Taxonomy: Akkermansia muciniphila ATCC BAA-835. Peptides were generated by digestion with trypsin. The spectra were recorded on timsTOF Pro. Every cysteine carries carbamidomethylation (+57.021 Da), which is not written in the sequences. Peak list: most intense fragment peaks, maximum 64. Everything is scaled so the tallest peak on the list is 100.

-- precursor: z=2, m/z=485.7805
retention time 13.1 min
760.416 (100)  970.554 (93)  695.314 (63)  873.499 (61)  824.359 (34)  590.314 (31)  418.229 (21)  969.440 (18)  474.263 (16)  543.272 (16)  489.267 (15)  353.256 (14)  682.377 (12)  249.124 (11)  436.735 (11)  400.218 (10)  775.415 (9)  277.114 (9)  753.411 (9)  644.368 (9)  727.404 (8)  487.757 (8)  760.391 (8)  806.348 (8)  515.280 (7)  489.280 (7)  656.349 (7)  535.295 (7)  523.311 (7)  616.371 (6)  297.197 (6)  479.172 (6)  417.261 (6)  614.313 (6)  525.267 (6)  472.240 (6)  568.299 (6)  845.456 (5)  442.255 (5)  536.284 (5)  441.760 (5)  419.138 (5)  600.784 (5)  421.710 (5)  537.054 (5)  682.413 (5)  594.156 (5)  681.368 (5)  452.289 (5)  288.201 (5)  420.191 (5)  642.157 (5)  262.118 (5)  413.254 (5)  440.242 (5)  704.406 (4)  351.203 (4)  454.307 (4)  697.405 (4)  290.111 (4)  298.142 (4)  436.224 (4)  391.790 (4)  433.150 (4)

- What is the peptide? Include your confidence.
  * PLGLTAEAAK [0.99]

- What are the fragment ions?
  418.229 = y4, 489.267 = y5, 590.314 = y6, 760.416 = y8, 873.499 = y9, 682.377 = b7, 753.411 = b8, 400.218 = y4-H2O, 472.240 = y5-NH3, 970.554 = precursor

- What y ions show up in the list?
  y4, y5, y6, y8 and y9.

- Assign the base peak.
  m/z 760.416 represents y8, namely the last 8 residues (GLTAEAAK), charge 1+.

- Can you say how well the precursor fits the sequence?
  The error is -3.1 ppm relative to the theoretical m/z of 485.7820.

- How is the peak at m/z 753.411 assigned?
  Identity of m/z 753.411: b8 - the first 8 residues (PLGLTAEA), charge 1+.